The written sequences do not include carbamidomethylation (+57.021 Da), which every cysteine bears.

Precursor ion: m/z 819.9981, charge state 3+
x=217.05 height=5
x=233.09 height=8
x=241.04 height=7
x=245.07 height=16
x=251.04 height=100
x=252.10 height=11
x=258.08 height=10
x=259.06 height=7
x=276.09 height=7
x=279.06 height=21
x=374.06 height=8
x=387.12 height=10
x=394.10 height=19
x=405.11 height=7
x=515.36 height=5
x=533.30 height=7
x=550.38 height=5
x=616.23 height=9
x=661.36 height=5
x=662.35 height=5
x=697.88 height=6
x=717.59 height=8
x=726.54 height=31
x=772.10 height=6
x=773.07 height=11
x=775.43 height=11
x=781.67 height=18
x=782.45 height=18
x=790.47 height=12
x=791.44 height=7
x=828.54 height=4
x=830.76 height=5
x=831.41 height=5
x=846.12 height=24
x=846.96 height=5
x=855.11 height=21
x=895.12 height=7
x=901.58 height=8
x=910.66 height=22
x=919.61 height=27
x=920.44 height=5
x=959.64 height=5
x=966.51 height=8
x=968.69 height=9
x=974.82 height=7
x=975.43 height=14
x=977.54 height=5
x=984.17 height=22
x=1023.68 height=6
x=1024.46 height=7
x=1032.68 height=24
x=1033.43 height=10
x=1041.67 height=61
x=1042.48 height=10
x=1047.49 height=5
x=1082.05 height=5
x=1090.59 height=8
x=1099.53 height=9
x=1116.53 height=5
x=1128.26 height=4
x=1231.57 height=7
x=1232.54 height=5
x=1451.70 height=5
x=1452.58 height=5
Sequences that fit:
- DYDEEEQGYDS(+79.97)EKEKKEEK [99%]
Formula: C99H149N24O47P
Calculated mass: 2456.9745 Da
Error: -0.8 ppm
Explained intensity: 60%
Cleavages seen: 12 of 18
From protein: Serine/arginine-rich splicing factor 11 (SRSF11, Q05519)
Protein's organism: Homo sapiens
Neutral mass: 2456.972 Da
Residues whose order the peaks leave open: E5-Q7, Y9-S11, E12-K13, E18-K19
Identified fragments:
276.09	y2+
405.11	y3+
533.30	y4+
661.36	y5+
790.47	y6+
1047.49	y8+
775.43	y12++
968.69	y15++
1090.59	y17++
781.67	y18+++
279.06	b2+
394.10	b3+
966.51	b8+
258.08	y2-H2O+
387.12	y3-H2O+
901.58	y7-NH3+
1116.53	y9-H3PO4+
1231.57	y10-H3PO4+
616.23	y10-H3PO4++
1451.70	y12-H3PO4+
726.54	y12-H3PO4++
855.11	y14-H3PO4++
919.61	y15-H3PO4++
984.17	y16-H3PO4++
1041.67	y17-H3PO4++
251.04	a2+
791.44	y6+ 13C
1232.54	y10-H3PO4+ 13C
1452.58	y12-H3PO4+ 13C

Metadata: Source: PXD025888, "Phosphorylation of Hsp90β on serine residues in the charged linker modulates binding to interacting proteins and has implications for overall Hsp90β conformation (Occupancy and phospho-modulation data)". Sample: Homo sapiens. Acquired on Orbitrap Fusion. Fragment m/z values are accurate only to about 0.5.